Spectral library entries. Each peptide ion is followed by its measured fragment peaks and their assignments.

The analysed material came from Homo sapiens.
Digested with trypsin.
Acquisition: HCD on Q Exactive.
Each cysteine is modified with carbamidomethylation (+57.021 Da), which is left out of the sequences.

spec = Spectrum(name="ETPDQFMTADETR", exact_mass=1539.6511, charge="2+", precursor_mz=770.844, MZ=np.array([129.1037, 175.1213, 185.0944, 185.1668, 203.1062, 213.0896, 213.1608, 230.1174, 276.1728, 341.1497, 342.2124, 386.1356, 405.2184, 488.2199, 591.2812, 647.2834, 648.3370, 649.3387, 655.7960, 656.2867, 664.3477, 692.3303, 709.3199, 720.8962, 738.3535, 738.8510, 761.4221, 796.3578, 823.3715, 895.4303, 899.4894, 970.4435, 1024.4708, 1027.5503, 1028.5381, 1072.5232, 1098.5428, 1099.5706, 1213.5360, 1310.5908]), rel_int=np.array([31, 38, 36, 37, 26, 56, 39, 23, 24, 71, 42, 20, 25, 23, 41, 21, 29, 30, 88, 48, 31, 78, 27, 22, 35, 40, 32, 59, 100, 43, 37, 80, 50, 22, 28, 36, 53, 44, 29, 38]), ann=["", "y1", "", "", "a2", "b2-H2O", "", "", "y2", "int(PDQ)", "", "", "y3", "int(PDQF)", "y5", "y11-NH3^2", "", "", "y11^2", "", "", "y6", "", "", "", "", "", "", "y7", "", "", "y8", "", "", "", "", "", "", "y10", "y11"])
Match confidence: 0.99

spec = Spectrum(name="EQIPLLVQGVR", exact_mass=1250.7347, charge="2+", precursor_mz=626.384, MZ=np.array([87.1009, 101.0727, 102.0564, 110.0726, 120.0822, 129.0698, 129.1037, 136.0776, 147.0778, 147.1159, 157.0989, 159.0963, 175.1209, 183.1511, 187.0712, 187.1465, 211.1467, 215.1417, 240.0962, 241.0849, 258.1078, 259.0988, 353.2008, 441.2872, 459.2747, 534.3042, 558.3405, 573.3297, 610.2939, 671.4295, 672.4198, 695.8779, 696.3845, 752.4201, 784.4999, 789.4285, 881.5658, 965.5194, 994.6547, 1017.5421]), rel_int=np.array([5, 8, 14, 10, 23, 8, 32, 16, 6, 7, 11, 8, 9, 10, 7, 10, 8, 7, 24, 11, 48, 6, 7, 15, 6, 5, 8, 7, 5, 13, 5, 5, 6, 9, 6, 7, 100, 7, 9, 5]), ann=["", "immonium Q", "a1", "", "", "", "int(GV-CO)", "", "", "", "int(GV)", "", "y1", "int(IP-CO)", "", "", "int(IP)", "", "b2-H2O", "b2-NH3", "b2", "", "", "y8^2", "y4", "", "y5", "", "", "y6", "", "", "", "", "y7", "", "y8", "", "y9", ""])
Match confidence: 0.99